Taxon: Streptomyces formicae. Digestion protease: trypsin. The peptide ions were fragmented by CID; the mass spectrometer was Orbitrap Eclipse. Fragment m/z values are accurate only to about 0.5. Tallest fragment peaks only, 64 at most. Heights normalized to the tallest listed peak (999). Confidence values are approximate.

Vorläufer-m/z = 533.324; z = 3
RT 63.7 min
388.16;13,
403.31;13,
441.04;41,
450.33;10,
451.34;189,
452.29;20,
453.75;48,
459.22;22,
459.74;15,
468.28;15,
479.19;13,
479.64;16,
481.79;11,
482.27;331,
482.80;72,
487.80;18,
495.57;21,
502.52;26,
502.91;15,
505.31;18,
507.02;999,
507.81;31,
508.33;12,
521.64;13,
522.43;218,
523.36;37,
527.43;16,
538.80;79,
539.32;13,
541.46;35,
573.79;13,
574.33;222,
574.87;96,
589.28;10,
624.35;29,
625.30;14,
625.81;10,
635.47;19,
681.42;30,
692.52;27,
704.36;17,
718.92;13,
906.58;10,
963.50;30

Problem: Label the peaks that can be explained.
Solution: y1 = 451.34 | y2 = 522.43 | y4 = 692.52 | y6^2 = 459.22 | b3 = 624.35 | b4 = 681.42 | b6^2 = 453.75 | b7 = 963.50 | b7^2 = 482.27 | b8^2 = 538.80 | b9^2 = 574.33 | y1 iso1 = 452.29 | y2 iso1 = 523.36 | b3 iso1 = 625.30

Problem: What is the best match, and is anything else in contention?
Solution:
- [+304.2071]-GYVGPQGLAK[+304.2071] | very strong

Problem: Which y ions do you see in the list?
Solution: y1, y2, y4 and y6.